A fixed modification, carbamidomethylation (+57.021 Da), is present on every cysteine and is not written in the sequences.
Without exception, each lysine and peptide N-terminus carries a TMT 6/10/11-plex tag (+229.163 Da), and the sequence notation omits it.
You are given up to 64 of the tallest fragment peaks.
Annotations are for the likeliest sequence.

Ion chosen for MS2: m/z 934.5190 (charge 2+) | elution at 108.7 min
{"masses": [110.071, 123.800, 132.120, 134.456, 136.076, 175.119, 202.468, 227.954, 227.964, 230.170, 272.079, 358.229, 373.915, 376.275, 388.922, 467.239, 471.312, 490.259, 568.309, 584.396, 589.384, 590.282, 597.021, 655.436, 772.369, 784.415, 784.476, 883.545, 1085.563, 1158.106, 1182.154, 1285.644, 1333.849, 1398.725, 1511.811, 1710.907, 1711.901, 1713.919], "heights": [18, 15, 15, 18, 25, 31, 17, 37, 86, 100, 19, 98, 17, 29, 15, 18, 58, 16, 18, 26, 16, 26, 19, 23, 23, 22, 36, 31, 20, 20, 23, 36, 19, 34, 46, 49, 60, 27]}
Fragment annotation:
m/z 175.119: y1 +R
m/z 358.229: b1 +Q
m/z 471.312: b2 +L
m/z 584.396: b3 +I
m/z 655.436: b4 +A
m/z 784.476: b5 +E
m/z 883.545: b6 +V
m/z 230.170: whole tag
Candidates:
#1 QLIAEVMLFSQGFR: 99%
Error: +0.3 ppm | Matched intensity: 33% | Cleavages seen: 7 of 13 | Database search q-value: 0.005 | Source protein: Dynein heavy chain, cytoplasmic (Dhc64C, P37276) | Position in protein: 2032-2045 | Residues whose order the peaks leave open: M7-F13

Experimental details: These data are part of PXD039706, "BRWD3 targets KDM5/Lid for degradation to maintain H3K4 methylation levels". Sample origin: Drosophila melanogaster. Experimental condition: material: embryos; time: 18-24 h after egg laying; extract: anti-HA immunoprecipitation; mixed conditions: BRWD3-HA IP and Oregon-R control IP, 3 replicates each. Proteins were proteolysed with trypsin. Mass spectrometer: Orbitrap Fusion. Fragmentation method: HCD.